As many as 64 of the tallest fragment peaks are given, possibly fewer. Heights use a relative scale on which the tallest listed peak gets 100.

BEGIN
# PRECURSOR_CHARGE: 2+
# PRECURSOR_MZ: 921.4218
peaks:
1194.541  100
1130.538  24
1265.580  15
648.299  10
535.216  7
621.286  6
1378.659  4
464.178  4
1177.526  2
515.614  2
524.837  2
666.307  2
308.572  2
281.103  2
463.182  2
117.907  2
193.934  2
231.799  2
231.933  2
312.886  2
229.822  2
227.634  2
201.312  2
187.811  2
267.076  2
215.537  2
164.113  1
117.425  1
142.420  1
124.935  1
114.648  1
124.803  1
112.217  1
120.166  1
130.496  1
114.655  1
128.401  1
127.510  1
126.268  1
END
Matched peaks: b5 = 464.18, b7 = 648.30, y11-NH3 = 1177.53, y11 = 1194.54, y12 = 1265.58, y13 = 1378.66
Putative IDs: {"GGDYALAP(ox)GSQSSEMSLR": "20%", "GGDYALAPGSQSSEM(ox)SLR": "15%", "another sequence or form": "65%"}
Neutral mass: 1840.829 Da

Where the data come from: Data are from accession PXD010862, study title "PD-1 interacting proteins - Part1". Sample from Mus musculus. Sample details: material: CD4+ effector T cells; extract: Strep-Tactin affinity purification of PD-1 complexes. Protein cleavage by trypsin. Analysis was carried out on Orbitrap Fusion Lumos. Where isotope peaks gave a fragment's charge, it was converted to its singly charged m/z.